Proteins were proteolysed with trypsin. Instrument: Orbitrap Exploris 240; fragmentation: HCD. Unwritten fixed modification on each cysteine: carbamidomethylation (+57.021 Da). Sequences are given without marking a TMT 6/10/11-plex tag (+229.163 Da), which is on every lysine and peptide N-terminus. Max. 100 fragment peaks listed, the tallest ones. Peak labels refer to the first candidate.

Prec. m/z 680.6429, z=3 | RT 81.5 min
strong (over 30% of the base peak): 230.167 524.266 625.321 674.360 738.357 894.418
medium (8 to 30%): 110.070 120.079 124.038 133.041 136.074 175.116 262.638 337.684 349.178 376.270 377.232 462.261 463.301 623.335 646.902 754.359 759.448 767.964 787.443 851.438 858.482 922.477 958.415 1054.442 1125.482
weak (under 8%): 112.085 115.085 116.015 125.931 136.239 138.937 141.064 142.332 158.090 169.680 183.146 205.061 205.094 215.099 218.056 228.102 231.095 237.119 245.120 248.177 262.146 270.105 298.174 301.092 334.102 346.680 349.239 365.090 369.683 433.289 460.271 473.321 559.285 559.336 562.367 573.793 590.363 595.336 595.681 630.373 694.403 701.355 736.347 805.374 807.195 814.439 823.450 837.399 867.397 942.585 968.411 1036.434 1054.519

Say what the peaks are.
112.09 -> immonium R-NH3, 120.08 -> immonium F, 133.04 -> immonium C(cam), 136.07 -> immonium Y, 158.09 -> y1-NH3+, 175.12 -> y1+, 205.06 -> internal GM[Oxidation], 215.10 -> internal VD, 218.06 -> internal CG, 230.17 -> whole tag, 245.12 -> y2-NH3+, 262.15 -> y2+, 334.10 -> internal GM[Oxidation]E, 349.18 -> y3+, 349.24 -> a1+, 365.09 -> internal CGM[Oxidation], 377.23 -> b1+, 460.27 -> b2-CH4SO+, 462.26 -> y4+, 524.27 -> b2+, 559.34 -> b3-CH4SO+, 595.34 -> a3+, 623.34 -> b3+, 625.32 -> y5+, 674.36 -> b4-CH4SO+, 736.35 -> y6-H2O+, 738.36 -> b4+, 754.36 -> y6+, 787.44 -> b5-CH4SO+, 823.45 -> a5+, 837.40 -> y7-CH4SO+, 851.44 -> b5+, 858.48 -> b6-CH4SO+, 894.42 -> y8-CH4SO+, 922.48 -> b6+, 958.42 -> y8+, 1054.44 -> y9-CH4SO+, 1125.48 -> y10-CH4SO+

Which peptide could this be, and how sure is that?
FM[Oxidation]VDIACGM[Oxidation]EYLSSR (99%)

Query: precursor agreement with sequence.
Calculation gives m/z 680.6528, hence an error of -14.5 ppm.

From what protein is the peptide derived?
Tyrosine-protein kinase receptor TYRO3 (Tyro3, P55144), residues 625 to 639.

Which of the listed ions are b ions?
b1, b2, b3, b4, b5 and b6.

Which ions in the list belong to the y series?
y1, y2, y3, y4, y5, y6 and y8.